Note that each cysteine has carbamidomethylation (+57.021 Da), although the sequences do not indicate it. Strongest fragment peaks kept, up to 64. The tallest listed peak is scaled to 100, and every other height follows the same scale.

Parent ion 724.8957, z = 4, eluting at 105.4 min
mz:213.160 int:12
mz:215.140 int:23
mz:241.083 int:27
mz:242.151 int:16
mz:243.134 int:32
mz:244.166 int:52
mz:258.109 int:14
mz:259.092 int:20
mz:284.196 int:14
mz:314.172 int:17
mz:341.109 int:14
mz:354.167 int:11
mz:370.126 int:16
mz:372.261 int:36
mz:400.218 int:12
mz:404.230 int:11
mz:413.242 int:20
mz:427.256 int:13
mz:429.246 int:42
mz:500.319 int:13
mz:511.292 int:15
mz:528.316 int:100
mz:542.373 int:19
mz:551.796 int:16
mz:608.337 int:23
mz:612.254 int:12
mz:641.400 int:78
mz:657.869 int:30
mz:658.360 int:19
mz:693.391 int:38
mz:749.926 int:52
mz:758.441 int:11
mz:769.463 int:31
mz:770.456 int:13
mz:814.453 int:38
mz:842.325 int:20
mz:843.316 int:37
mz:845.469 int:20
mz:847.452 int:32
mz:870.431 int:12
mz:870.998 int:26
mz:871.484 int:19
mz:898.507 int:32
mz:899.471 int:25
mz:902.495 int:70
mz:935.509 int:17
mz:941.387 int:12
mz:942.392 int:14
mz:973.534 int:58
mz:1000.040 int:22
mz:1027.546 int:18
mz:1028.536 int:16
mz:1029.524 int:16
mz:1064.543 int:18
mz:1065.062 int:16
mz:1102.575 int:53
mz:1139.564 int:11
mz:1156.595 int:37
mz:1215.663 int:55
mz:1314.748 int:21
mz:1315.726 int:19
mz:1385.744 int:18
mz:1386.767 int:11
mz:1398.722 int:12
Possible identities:
  KSNVVIQEEELELAVLEAGSSEAVKPK [confident]
Modifications: none
Monoisotopic mass: 2895.5441 Da
Precursor mass error: +3.3 ppm
From protein: ATPase family AAA domain-containing protein 5 (ATAD5, Q96QE3)
Residues: 368-394
Taxon: Homo sapiens
Precursor neutral mass: 2895.554 Da
Fragment annotation:
| m/z | ion |
|---|---|
| 213.16 | int(VI) |
| 215.14 | int(EL-CO) |
| 241.08 | int(EE-H2O) |
| 242.15 | int(IQ) |
| 243.13 | int(EL) |
| 244.17 | y_2 |
| 258.11 | int(QE) |
| 259.09 | int(EE) |
| 284.20 | int(LAV) |
| 314.17 | int(ELA) |
| 372.26 | y_3 |
| 400.22 | int(SNVV) |
| 413.24 | int(ELAV) |
| 427.26 | int(LELA) |
| 429.25 | b_4 |
| 500.32 | a_5 |
| 511.29 | b_5-NH3 |
| 528.32 | b_5 |
| 542.37 | y_5 |
| 551.80 | y_11^2 |
| 608.34 | y_12^2 |
| 641.40 | b_6 |
| 657.87 | y_13^2 |
| 693.39 | y_14^2 |
| 749.93 | y_15^2 |
| 758.44 | y_7 |
| 769.46 | b_7 |
| 814.45 | y_16^2 |
| 845.47 | y_8 |
| 871.00 | y_17^2 |
| 898.51 | b_8 |
| 902.50 | y_9 |
| 935.51 | y_18^2 |
| 973.53 | y_10 |
| 1000.04 | y_19^2 |
| 1027.55 | b_9 |
| 1064.54 | y_20^2 |
| 1102.58 | y_11 |
| 1139.56 | b_10-NH3 |
| 1156.60 | b_10 |
| 1215.66 | y_12 |
| 1314.75 | y_13 |
| 1385.74 | y_14 |
| 1398.72 | b_12 |

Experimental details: Organism of origin: Homo sapiens. Sample details: treatment: SP1 motif DNA; method: label-free. For digestion, trypsin was used. Fragmentation by HCD.